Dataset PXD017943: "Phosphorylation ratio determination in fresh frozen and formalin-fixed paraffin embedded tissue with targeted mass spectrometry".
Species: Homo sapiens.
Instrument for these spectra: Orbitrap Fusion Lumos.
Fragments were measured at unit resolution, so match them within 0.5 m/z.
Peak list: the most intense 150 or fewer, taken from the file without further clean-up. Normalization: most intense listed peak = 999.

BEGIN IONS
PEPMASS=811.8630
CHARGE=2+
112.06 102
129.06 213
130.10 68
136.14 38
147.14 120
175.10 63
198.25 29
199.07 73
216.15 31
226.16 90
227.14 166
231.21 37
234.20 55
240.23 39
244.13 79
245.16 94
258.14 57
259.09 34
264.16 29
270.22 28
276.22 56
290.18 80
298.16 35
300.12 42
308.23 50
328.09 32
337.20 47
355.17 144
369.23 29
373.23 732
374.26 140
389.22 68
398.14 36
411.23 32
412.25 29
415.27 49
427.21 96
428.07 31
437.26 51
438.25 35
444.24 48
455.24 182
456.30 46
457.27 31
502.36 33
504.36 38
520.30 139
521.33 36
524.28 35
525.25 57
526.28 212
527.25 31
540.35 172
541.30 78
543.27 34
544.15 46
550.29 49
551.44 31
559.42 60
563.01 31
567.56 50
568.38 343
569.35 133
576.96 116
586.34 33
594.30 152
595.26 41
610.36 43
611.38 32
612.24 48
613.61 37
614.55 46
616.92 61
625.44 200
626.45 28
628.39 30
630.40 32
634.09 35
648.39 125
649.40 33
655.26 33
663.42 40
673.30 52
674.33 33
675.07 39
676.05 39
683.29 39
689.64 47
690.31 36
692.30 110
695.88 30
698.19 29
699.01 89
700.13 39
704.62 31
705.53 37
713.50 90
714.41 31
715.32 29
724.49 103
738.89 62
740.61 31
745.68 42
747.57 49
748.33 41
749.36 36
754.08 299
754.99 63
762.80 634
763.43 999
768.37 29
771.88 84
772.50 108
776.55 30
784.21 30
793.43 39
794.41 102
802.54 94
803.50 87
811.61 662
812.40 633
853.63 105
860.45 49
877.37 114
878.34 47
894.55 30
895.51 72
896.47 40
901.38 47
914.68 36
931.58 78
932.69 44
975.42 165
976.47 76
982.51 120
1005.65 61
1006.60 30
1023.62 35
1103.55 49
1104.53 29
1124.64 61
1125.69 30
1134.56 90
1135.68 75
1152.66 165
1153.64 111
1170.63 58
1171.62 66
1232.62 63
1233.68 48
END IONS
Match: QMLAT[Phospho]EGWRDHAK (confident)
Mass error: +2.6 ppm | Backbone bonds with an ion: 5 of 12
Matched peaks:
129.06 → y1-H2O
147.14 → y1
355.17 → y3 or b3-H2O
373.23 → b3
374.26 → b3 iso1
427.21 → b4-NH3
428.07 → b4-NH3 iso1
444.24 → b4
568.38 → b9-H2O²⁺
576.96 → y10-H3PO4²⁺
625.44 → b5
699.01 → y12-H3PO4²⁺
713.50 → b7-H3PO4
714.41 → b7-H3PO4 iso1
754.08 → b6
754.99 → b6 iso1
762.80 → prec-H3PO4²⁺
794.41 → y6-H2O or b7-NH3
1152.66 → y10-H3PO4
1170.63 → b10-H3PO4